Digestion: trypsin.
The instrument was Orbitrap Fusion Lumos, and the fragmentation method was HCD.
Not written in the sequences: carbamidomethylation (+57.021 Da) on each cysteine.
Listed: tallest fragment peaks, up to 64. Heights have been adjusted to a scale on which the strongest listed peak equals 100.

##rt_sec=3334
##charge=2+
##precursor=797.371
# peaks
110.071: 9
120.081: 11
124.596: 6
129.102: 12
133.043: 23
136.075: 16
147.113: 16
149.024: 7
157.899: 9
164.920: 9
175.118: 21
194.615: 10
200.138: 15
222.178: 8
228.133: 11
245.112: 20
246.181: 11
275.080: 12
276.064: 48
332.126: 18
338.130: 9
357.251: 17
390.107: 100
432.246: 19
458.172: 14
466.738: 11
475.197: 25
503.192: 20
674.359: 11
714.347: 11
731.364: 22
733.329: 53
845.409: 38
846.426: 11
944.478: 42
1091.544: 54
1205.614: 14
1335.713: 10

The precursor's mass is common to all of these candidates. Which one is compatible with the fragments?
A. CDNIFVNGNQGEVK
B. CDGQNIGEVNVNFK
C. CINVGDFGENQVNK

Final answer: A, CDNIFVNGNQGEVK. Per candidate, the matched b and y ions number 10 for A, 2 for B and 2 for C.

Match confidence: confident
Matched peaks: imm. F 120.081; y1-H2O 129.102; a1 133.043; y1 147.113; int NI-CO 200.138; int NI 228.133; y2 246.181; b2 276.064; b3 390.107; y4 432.246; a4 475.197; b4 503.192; y7-NH3 714.347; y7 731.364; y8 845.409; y9 944.478; y10 1091.544